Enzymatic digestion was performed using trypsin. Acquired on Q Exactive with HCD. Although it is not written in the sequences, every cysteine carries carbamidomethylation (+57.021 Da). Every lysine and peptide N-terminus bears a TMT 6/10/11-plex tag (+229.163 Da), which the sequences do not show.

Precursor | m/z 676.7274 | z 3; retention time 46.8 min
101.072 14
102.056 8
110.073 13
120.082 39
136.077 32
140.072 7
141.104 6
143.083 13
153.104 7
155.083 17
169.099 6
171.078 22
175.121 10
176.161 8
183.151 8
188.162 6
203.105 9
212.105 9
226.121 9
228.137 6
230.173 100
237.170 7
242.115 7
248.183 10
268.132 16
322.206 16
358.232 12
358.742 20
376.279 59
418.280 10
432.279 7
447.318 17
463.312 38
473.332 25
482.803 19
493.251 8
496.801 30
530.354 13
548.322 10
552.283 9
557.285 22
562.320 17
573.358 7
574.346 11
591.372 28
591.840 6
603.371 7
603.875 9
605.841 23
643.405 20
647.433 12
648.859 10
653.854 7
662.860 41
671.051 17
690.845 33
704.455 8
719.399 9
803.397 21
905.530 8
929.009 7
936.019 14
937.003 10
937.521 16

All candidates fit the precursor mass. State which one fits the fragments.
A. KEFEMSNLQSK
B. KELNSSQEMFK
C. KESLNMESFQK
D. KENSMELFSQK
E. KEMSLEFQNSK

Best fit: A

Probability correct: 99%
Matched peaks:
| m/z | ion |
|---|---|
| 230.173 | cleaved tag |
| 376.279 | y1 |
| 662.860 | b7^2 |
| 120.082 | imm. F |
| 463.312 | y2 |
| 496.801 | b4^2 |
| 591.372 | y3 |
| 605.841 | b6^2 |
| 358.742 | b2^2 |
| 671.051 | precursor-NH3^3 |
| 562.320 | b5^2 |
| 101.072 | imm. Q |
| 574.346 | y3-NH3 |
| 719.399 | b8^2 |
| 905.530 | y6 |
| 704.455 | y4 |
| 102.056 | imm. E |
| 653.854 | b7-H2O^2 |
| 573.358 | y3-H2O |
| 432.279 | b3^2 |